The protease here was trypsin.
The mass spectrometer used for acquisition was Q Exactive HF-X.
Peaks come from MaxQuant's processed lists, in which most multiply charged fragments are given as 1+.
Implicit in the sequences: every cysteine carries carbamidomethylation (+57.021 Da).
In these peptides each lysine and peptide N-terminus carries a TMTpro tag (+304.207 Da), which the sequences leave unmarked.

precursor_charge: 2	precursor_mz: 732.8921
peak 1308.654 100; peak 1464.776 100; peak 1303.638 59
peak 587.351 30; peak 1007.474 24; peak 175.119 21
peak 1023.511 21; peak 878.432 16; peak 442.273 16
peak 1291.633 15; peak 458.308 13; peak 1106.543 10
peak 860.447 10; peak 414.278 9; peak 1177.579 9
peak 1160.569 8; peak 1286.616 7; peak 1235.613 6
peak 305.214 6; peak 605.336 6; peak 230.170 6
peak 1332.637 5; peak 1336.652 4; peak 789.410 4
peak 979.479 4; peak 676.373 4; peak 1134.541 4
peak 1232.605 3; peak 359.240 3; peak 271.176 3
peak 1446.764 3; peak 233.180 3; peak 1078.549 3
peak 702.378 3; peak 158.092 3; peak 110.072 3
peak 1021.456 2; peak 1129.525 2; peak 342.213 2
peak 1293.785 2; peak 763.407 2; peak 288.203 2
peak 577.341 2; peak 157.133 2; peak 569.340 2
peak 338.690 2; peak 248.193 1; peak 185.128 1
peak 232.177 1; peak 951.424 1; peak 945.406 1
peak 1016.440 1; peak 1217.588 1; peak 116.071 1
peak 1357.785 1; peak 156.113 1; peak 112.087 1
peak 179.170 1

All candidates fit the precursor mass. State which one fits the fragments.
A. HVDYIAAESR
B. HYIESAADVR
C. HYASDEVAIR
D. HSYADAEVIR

The answer is C. Ion matches (b and y): 3 for A, 5 for B, 17 for C and 10 for D.

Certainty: high
Peak annotations: imm(H) 110.072, imm(R-NH3) 112.087, y1-NH3+ 158.092, y1+ 175.119, y2-NH3+ 271.176, y2+ 288.203, cleaved tag 305.214, y3-NH3+ 342.213, y3+ 359.240, a1+ 414.278, b1+ 442.273, y4+ 458.308, y5-H2O+ 569.340, a2+ 577.341, y5+ 587.351, b2+ 605.336, b3+ 676.373, y6+ 702.378, b4+ 763.407, y7+ 789.410, y8+ 860.447, b5+ 878.432, a6+ 979.479, b6+ 1007.474, y9+ 1023.511, a7+ 1078.549, b7+ 1106.543, b8+ 1177.579, precursor+ 1464.776